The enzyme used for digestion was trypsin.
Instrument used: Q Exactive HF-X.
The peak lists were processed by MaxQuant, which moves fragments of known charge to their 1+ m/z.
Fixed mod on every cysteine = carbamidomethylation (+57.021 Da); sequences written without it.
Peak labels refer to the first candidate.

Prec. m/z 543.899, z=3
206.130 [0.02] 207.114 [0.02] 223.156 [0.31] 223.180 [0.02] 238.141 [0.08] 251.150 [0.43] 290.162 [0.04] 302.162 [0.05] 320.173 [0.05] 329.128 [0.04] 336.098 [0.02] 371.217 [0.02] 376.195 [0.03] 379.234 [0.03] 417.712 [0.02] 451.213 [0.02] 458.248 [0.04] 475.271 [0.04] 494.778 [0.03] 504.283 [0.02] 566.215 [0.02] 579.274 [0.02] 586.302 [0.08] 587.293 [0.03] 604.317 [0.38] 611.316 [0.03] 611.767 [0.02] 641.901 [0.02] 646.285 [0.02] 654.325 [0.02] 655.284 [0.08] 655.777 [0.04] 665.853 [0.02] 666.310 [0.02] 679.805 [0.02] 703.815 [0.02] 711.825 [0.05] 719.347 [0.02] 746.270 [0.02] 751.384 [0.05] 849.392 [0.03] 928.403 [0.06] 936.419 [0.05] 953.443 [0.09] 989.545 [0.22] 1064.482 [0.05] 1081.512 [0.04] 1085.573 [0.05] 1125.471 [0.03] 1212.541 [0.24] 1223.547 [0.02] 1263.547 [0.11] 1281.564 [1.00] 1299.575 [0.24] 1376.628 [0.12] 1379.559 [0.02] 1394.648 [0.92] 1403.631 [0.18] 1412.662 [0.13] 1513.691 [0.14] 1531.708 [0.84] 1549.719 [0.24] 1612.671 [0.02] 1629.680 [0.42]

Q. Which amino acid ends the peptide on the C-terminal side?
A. R, arginine.

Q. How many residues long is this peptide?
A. The peptide has 13 residues.

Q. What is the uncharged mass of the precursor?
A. Mass (neutral) 1628.675 Da, computed as (m/z − 1.00728) × 3.

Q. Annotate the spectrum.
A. [(475.271, "y4"), (238.141, "y4^2"), (604.317, "y5 +E"), (719.347, "y6 +D"), (953.443, "y8 +SF"), (1081.512, "y9 +Q"), (1212.541, "y10 +M"), (1379.559, "y11 +S(ph)"), (251.150, "b2 +HL"), (371.217, "y3-17"), (458.248, "y4-17"), (586.302, "y5-18"), (587.293, "y5-17"), (849.392, "y7-17"), (936.419, "y8-17"), (1064.482, "y9-17"), (1281.564, "y11-98"), (1394.648, "y12-98"), (320.173, "b3-98"), (451.213, "b4-98"), (579.274, "b5-98"), (666.310, "b6-98"), (746.270, "b6-18"), (928.403, "b8-98"), (223.156, "a2"), (1629.680, "precursor")]

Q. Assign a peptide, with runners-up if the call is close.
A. HLS(ph)MQSFDESGRR
Estimated probability: 0.99

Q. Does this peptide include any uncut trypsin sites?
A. 1; cleavage was missed after R12.

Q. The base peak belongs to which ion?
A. The peak at m/z 1281.564 belongs to y11-98, i.e. the last 11 residues (SMQSFDESGRR), charge 1+ after loss of phosphoric acid.

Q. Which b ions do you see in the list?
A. b2.

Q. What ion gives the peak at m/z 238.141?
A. The peak at m/z 238.141 belongs to y4^2, i.e. the last 4 residues (SGRR), charge 2+.